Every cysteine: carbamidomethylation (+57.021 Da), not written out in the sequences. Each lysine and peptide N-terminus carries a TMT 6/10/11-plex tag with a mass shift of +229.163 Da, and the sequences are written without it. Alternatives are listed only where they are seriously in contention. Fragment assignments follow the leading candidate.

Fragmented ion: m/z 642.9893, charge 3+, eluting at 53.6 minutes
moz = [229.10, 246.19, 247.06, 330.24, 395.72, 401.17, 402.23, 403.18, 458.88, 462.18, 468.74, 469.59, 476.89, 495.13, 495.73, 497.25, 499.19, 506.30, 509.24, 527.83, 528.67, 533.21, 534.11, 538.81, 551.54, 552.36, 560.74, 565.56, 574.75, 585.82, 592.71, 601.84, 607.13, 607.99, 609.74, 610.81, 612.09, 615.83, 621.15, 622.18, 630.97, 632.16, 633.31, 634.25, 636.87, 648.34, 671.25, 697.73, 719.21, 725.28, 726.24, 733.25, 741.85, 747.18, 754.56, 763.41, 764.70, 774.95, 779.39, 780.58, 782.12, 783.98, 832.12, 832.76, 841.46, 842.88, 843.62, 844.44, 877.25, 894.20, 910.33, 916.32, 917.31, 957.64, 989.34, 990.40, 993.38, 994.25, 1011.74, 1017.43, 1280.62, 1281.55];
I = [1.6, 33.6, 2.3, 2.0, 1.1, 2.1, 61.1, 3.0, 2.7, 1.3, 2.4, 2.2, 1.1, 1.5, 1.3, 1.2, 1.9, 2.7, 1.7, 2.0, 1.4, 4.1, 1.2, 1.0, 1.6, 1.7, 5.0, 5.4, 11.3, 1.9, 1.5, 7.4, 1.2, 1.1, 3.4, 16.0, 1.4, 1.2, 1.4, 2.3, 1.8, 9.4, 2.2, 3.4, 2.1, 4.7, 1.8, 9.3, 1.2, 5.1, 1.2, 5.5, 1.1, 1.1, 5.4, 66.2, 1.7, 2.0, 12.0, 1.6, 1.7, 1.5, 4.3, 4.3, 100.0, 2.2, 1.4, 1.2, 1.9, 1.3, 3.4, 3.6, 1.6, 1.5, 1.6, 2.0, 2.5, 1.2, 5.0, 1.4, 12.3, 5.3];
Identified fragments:
246.19: y2
533.21: y5
632.16: y6
779.39: y7
916.32: y8
458.88: y8^2+
601.84: y11^2+
763.41: y14^2+
402.23: b2
725.28: b5
910.33: b7
506.30: b8^2+
574.75: b9^2+
648.34: b10^2+
697.73: b11^2+
733.25: b12^2+
841.46: b14^2+
993.38: b8-H2O
403.18: b2 iso1
534.11: y5 iso1
633.31: y6 iso1
726.24: b5 iso1
780.58: y7 iso1
917.31: y8 iso1
994.25: b8-H2O iso1
Leading candidate: GDPPEGQTHFVATDAR (confidence 99%)
Modified residues: only the fixed ones | Formula: C80[13C]4H128N23[15N]O28 | Theoretical neutral mass: 1925.9434 Da | Mass error: +1.4 ppm | Measured neutral mass: 1925.946 Da

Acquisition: Material from Paratrimastix pyriformis was analysed. The protease used was trypsin. Spectra from Orbitrap Fusion, fragmentation method CID. Expect fragment mass errors of up to 0.5 m/z.